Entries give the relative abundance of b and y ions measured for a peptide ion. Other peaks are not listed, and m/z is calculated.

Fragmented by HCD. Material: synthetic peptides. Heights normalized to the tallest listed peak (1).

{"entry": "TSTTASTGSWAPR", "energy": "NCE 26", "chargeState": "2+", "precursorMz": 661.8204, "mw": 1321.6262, "mass": [175.119,189.087,272.172,343.209,462.219,567.781,616.320,673.342,774.389,861.421,932.458,1033.506,1134.554], "intensity": [0.187,0.130,0.212,0.246,0.130,0.163,0.188,0.581,0.337,1.000,0.561,0.341,0.167], "label": ["y1","b2","y2","y3","b5","y11++","y5","y6","y7","y8","y9","y10","y11"]}

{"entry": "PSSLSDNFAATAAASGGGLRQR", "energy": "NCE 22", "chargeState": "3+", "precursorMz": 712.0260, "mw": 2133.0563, "mass": [175.119,185.092,272.124,385.208,472.240,522.289,572.813,587.267,608.331,643.850,701.310,717.384,774.406,831.919,848.378,875.435,931.977,975.493,980.480,1019.009], "intensity": [0.015,0.273,0.127,0.160,0.058,0.016,0.042,0.074,0.074,0.179,0.022,0.142,0.274,0.330,0.011,1.000,0.293,0.735,0.015,0.463], "label": ["y1","b2","b3","b4","b5","y11++","y12++","b6","y13++","y14++","b7","y15++","y16++","y17++","b8","y18++","y19++","y20++","b21++","y21++"]}

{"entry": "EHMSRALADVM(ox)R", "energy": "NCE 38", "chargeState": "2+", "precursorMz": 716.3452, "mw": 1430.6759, "mass": [175.119,267.109,398.149,421.223,506.237,641.282,651.824,1011.468,1110.536], "intensity": [0.603,0.427,0.205,0.154,0.125,0.075,0.086,1.000,0.078], "label": ["y1","b2","b3","y3","b9++","b5","y11++","b9","b10"]}

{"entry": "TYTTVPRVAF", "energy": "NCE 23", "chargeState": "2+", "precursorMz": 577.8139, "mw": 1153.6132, "mass": [166.086,237.123,265.118,366.166,445.758,459.756,467.214,492.293,495.274,527.290,566.282,589.346,688.414,789.462,890.509,918.504,989.541,1053.573], "intensity": [0.066,0.628,0.412,0.137,0.091,0.013,0.038,0.019,0.031,0.019,0.093,0.904,0.162,0.342,1.000,0.021,0.053,0.007], "label": ["y1","y2","b2","b3","y8++","b8++","b4","y4","b9++","y9++","b5","y5","y6","y7","y8","b8","b9","y9"]}

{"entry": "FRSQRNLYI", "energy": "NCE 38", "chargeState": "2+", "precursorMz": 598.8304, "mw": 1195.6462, "mass": [132.102,295.165,304.177,338.188,391.209,395.209,451.751,533.283,675.369,806.452,893.484], "intensity": [0.464,0.508,0.273,0.522,0.121,0.696,0.207,0.232,0.063,0.151,1.000], "label": ["y1","y2","b2","b5++","b3","b6++","b7++","b8++","b5","y6","y7"]}

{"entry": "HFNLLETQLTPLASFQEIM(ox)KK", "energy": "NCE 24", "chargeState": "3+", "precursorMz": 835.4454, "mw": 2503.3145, "mass": [147.113,285.135,399.178,422.243,428.222,492.251,512.262,513.768,548.793,549.287,599.317,625.346,654.355,704.879,754.388,792.428,875.974,939.497,983.495,997.037,1026.529,1096.579,1097.566,1179.612,1197.626,1307.703], "intensity": [0.228,0.641,0.096,0.105,0.109,0.118,0.163,0.106,0.290,0.274,0.705,0.292,1.000,0.215,0.497,0.196,0.131,0.164,0.441,0.126,0.292,0.299,0.389,0.189,0.557,0.787], "label": ["y1","b2","b3","y3","b7++","b8++","b4","y8++","b9++","y9++","b10++","b5","y11++","y12++","b6","y6","y15++","y7","b8","y17++","y8","b9","y9","b20++","b10","y11"]}